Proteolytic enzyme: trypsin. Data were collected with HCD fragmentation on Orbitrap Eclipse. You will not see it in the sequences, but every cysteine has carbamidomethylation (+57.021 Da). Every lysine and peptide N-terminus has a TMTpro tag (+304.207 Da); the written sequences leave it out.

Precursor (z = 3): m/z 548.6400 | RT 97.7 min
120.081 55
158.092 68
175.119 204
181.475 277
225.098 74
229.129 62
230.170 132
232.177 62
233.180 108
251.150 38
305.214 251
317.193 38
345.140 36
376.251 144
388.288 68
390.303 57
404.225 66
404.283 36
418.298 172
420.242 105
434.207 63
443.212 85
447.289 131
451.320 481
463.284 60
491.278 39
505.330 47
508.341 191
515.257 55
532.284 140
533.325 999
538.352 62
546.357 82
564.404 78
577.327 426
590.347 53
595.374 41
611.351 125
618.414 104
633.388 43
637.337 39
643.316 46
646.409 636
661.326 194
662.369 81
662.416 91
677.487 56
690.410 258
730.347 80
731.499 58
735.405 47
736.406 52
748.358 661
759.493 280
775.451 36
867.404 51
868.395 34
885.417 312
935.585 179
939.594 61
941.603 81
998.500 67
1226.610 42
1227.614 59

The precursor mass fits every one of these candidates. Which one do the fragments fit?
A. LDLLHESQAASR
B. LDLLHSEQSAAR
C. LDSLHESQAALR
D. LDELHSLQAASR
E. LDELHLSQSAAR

B, sequence LDLLHSEQSAAR.

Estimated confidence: 99%
Identified fragments: 533.33 (b2) | 748.36 (y7) | 646.41 (b3) | 885.42 (y8) | 759.49 (b4) | 305.21 (intact tag) | 175.12 (y1) | 661.33 (y6) | 418.30 (b1) | 532.28 (y5) | 618.41 (a3) | 443.21 (y8++) | 730.35 (y7-H2O) | 225.10 (internal HS) | 158.09 (y1-NH3) | 998.50 (y9) | 404.23 (y4) | 434.21 (y8-H2O++) | 229.13 (y2-NH3) | 1227.61 (y11 isotope) | 731.50 (a4) | 390.30 (a1) | 515.26 (y5-NH3) | 867.40 (y8-H2O) | 505.33 (a2) | 735.41 (b11++) | 643.32 (y6-H2O) | 1226.61 (y11) | 317.19 (y3) | 251.15 (internal LH) | 345.14 (internal SEQ) | 868.40 (y8-NH3)